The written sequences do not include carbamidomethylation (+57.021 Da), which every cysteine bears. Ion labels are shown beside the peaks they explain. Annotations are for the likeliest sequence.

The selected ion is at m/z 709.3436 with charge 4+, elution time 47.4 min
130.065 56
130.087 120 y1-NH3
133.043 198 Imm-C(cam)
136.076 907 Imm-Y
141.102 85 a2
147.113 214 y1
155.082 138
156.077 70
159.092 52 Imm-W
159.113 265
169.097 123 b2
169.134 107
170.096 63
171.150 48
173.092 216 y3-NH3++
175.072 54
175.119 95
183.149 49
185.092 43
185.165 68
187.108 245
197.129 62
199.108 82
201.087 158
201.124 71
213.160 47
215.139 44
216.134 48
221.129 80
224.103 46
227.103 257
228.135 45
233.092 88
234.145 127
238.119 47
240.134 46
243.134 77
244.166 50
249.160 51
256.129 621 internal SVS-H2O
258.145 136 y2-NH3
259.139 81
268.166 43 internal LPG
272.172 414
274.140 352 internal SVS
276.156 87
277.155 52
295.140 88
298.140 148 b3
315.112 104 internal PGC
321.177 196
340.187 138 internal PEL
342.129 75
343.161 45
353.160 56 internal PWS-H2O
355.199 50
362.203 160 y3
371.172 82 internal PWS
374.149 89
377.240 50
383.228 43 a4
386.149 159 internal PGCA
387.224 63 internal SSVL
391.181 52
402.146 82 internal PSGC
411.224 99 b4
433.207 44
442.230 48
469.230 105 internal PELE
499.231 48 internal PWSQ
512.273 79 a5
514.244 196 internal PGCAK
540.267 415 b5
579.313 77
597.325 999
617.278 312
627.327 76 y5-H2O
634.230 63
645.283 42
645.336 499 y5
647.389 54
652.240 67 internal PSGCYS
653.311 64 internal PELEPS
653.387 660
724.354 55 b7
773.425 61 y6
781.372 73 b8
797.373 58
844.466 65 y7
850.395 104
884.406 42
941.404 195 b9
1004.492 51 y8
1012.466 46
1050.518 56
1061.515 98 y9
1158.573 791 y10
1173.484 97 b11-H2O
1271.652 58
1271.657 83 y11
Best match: APELEPSGCYSVSSVLPGCAKPWSQK
Certainty: 0.99
Calculated monoisotopic mass: 2833.3415 Da
Precursor mass error: +1.3 ppm
Intensity explained: 52%
Precursor neutral mass: 2833.345 Da
Stretches of unproven order: A1-P2, P6-S7, Y10-V15, P22-W23, S24-Q25

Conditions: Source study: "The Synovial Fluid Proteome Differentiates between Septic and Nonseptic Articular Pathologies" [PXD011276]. Sample species: Equus caballus. Sample conditions: material: synovial fluid; health: osteoarthritis; extract: ProteoMiner low-abundance protein enrichment, on-bead tryptic digest. The sample was digested using trypsin. Acquisition instrument: Q Exactive.